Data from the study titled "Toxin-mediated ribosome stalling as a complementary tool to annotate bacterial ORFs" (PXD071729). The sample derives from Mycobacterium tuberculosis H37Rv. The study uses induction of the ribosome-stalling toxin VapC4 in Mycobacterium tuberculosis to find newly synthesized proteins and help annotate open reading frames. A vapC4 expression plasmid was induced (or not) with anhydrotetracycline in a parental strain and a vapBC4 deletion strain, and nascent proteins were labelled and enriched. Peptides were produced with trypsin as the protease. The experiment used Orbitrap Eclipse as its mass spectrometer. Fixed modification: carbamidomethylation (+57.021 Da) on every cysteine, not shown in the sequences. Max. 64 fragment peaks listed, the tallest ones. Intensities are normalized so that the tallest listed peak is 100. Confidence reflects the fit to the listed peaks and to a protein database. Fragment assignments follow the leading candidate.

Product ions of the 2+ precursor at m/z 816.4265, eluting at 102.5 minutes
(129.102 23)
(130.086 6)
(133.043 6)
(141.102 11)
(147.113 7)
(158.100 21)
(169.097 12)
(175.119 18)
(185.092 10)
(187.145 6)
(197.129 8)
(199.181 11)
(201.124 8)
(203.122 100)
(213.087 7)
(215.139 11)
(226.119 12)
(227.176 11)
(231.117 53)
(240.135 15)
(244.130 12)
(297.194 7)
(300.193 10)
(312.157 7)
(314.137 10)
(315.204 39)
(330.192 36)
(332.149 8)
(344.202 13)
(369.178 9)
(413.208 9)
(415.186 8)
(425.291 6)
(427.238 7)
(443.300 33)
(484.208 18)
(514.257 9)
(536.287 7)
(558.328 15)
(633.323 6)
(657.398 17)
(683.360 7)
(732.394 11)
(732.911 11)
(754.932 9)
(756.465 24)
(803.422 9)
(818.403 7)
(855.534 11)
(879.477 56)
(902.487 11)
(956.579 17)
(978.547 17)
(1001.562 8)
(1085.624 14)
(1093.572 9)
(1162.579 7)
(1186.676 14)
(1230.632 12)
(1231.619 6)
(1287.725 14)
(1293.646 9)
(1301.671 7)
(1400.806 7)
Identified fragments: 175.12 (y1), 536.29 (y4), 683.36 (y5), 879.48 (y7), 978.55 (y8), 1093.57 (y9), 1293.65 (y11)
Peptide: VAPAAEDVPVFPTYR
How sure: 90%
Calculated mass: 1630.8355 Da | Precursor error: +1.8 ppm | Matched intensity: 13% | Bonds covered: 7 of 14 | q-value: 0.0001
Apparently also in the isolation window: MVLTTETVVVDKPAK, 2+, precursor 815.96. Ions: 147.11 (y1), 231.12 (b2), 315.20 (y3), 344.20 (b3), 443.30 (y4), 558.33 (y5), 657.40 (y6), 756.47 (y7), 855.53 (y8), 956.58 (y9), 1085.62 (y10), 1186.68 (y11), 1287.73 (y12), 1400.81 (y13)